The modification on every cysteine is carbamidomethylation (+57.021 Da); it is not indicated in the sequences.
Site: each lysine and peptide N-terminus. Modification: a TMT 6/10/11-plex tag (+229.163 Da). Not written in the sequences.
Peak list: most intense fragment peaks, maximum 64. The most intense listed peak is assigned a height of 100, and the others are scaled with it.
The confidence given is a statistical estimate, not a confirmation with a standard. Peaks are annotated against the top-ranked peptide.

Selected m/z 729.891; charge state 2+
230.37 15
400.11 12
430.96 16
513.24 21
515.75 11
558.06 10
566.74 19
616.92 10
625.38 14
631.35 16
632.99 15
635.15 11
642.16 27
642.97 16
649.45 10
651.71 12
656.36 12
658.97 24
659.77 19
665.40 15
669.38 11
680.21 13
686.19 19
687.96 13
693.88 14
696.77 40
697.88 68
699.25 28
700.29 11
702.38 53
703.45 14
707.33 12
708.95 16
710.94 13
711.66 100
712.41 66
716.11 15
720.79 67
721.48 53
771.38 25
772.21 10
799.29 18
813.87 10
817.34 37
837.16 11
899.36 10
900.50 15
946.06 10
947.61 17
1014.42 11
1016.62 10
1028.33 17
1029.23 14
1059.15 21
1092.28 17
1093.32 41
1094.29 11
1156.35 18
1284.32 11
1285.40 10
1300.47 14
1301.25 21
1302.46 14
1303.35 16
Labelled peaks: 430.96 -> y3, 687.96 -> y5, 817.34 -> y6, 946.06 -> y7, 1059.15 -> y8, 400.11 -> b2, 513.24 -> b3, 642.16 -> b4, 771.38 -> b5, 899.36 -> b6, 1028.33 -> b7, 1156.35 -> b8, 1284.32 -> b9, 720.79 -> precursor-18^2+, 772.21 -> b5 iso1, 1029.23 -> b7 iso1, 1285.40 -> b9 iso1
Candidate sequences:
1. GILEEQEQQR (0.99)
Modifications: only the fixed ones
Elemental formula: C58[13C]4H104N17[15N]O22
Share of listed intensity explained: 25%
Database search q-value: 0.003
Peptide ends: one end was not made by the enzyme

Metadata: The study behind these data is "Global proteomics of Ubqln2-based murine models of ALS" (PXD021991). The study's record names Homo sapiens and Mus musculus. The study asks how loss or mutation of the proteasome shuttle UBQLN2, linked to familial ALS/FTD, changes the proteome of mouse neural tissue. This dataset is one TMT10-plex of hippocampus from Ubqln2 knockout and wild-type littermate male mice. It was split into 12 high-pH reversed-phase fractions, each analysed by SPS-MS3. The sample: material: hippocampus; tmt channels: Ubqln2 knockout and wild type littermates mixed; method: TMT10-plex SPS-MS3, Orbitrap Fusion; fraction: 8. Digestion of the proteins employed trypsin. Fragmentation used: CID. Expect fragment mass errors of up to 0.5 m/z.